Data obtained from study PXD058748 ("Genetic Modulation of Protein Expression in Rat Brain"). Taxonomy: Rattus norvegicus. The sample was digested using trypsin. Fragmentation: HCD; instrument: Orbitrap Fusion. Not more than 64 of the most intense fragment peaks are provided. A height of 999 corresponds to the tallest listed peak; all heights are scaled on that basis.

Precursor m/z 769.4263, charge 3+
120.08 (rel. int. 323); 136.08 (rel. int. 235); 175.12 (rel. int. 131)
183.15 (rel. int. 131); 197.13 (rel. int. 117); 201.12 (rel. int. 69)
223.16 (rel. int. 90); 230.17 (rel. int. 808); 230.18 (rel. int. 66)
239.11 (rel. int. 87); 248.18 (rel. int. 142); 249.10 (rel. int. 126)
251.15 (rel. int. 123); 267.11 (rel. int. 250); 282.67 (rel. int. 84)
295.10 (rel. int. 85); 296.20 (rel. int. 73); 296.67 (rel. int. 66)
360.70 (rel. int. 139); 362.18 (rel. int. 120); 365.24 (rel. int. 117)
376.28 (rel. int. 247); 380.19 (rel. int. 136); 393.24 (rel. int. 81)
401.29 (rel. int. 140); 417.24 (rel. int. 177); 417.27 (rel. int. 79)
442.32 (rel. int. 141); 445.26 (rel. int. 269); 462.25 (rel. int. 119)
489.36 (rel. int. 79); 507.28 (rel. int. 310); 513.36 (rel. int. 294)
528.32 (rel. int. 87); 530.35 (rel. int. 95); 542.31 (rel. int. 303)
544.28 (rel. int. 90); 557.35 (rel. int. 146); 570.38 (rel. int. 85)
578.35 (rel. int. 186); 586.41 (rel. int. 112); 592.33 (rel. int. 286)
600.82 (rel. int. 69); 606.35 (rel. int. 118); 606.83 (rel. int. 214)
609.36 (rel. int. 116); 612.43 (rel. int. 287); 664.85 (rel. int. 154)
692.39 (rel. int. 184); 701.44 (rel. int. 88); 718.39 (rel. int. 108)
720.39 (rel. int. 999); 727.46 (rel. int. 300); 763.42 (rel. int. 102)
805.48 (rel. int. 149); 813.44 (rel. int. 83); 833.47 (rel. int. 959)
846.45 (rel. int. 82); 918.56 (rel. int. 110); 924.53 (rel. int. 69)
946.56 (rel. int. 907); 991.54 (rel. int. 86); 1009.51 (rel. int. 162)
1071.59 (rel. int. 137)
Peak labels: immonium Y (136.08), y1+ (175.12), tag ion (230.17), y3+ (401.29), b2+ (442.32), b3+ (513.36), b4+ (612.43), y6+ (718.39), b5+ (727.46), precursor-H2O+++ (763.42), y7+ (846.45), b7-H2O+ (924.53), y8+ (1009.51), b8+ (1071.59)
Suggested sequence: (tmt)-VIAVDQSEILYQAMDIIR, probability 99%
Modified residues: a TMT 6/10/11-plex tag on the N-terminus; Calculated monoisotopic mass: 2305.2555 Da; Bonds covered: 10 of 17; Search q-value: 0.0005; Measured neutral mass: 2305.257 Da; Order taken from the database: V1-I2, Q6-E8, A13-D15